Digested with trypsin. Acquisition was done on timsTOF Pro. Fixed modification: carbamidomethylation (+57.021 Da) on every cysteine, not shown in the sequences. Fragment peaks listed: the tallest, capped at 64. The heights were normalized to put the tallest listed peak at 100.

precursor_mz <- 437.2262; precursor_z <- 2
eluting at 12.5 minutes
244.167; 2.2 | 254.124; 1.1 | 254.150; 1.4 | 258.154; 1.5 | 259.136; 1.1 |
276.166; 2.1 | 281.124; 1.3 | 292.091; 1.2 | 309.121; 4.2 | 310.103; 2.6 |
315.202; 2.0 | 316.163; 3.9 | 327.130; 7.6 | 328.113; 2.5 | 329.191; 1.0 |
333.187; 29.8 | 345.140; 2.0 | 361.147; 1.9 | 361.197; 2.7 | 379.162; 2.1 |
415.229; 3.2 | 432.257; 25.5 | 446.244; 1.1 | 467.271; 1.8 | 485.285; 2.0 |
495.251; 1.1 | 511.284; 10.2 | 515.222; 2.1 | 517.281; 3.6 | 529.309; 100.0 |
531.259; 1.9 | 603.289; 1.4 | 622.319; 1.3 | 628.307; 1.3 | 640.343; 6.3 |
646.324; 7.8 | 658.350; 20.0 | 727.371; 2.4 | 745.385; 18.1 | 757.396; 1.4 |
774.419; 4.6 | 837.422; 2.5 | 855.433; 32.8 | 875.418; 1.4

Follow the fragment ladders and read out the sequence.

Neutral mass 872.438 Da (precursor m/z 437.2262, 2+).

y series, read from the C-terminus, starting from water plus a proton (19.018):
y2 276.166: +257.148 = possibly E + K, or R + T
y3 333.187: +57.021 = G
y4 432.257: +99.070 = V
y5 529.309: +97.052 = P
y6 658.350: +129.041 = E
y7 745.385: +87.035 = S
Between the last y ion and the whole peptide (MH+): 128.06 = Q

These steps get as far as QSEPVG(257.148 Da), leaving the gaps open.

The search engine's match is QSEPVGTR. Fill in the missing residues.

Gap 257.148 -> TR (257.149)
The peptide's calculated mass is 872.435 Da.

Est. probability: 0.99
Matched peaks: 254.150 [int. PVG], 258.154 [y2-H2O], 259.136 [y2-NH3], 276.166 [y2], 316.163 [y3-NH3], 327.130 [b3-H2O], 328.113 [b3-NH3], 333.187 [y3], 345.140 [b3], 415.229 [y4-NH3], 432.257 [y4], 529.309 [y5], 640.343 [y6-H2O], 658.350 [y6], 727.371 [y7-H2O], 745.385 [y7]
Probable second peptide in the scan: VKEAMAPK, 2+, precursor 437.25. Ions: 244.167 [y2], 315.202 [y3], 446.244 [y4], 517.281 [y5], 646.324 [y6], 774.419 [y7]